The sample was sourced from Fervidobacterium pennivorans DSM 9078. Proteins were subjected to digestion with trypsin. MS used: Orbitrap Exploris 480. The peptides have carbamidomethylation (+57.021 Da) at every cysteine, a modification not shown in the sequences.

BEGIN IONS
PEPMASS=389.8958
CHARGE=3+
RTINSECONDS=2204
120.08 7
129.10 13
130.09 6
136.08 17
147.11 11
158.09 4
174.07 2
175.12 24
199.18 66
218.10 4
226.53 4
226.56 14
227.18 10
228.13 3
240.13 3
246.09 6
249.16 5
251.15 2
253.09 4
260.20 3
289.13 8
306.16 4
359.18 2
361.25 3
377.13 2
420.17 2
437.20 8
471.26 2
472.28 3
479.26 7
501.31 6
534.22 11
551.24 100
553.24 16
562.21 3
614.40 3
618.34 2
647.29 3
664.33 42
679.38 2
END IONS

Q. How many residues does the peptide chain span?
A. The peptide is 10 residues long.

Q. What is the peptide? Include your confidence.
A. {"LIHDISQTLK": "99%"}

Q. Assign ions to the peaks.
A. 147.11 y1+, 260.20 y2+, 361.25 y3+, 471.26 y8++, 227.18 b2+, 479.26 b4+, 240.13 b4++, 679.38 b6+, 129.10 y1-H2O+, 130.09 y1-NH3+, 472.28 y4-NH3+, 199.18 a2+

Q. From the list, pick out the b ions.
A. b2, b4 and b6.

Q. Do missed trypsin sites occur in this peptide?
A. No missed cleavages.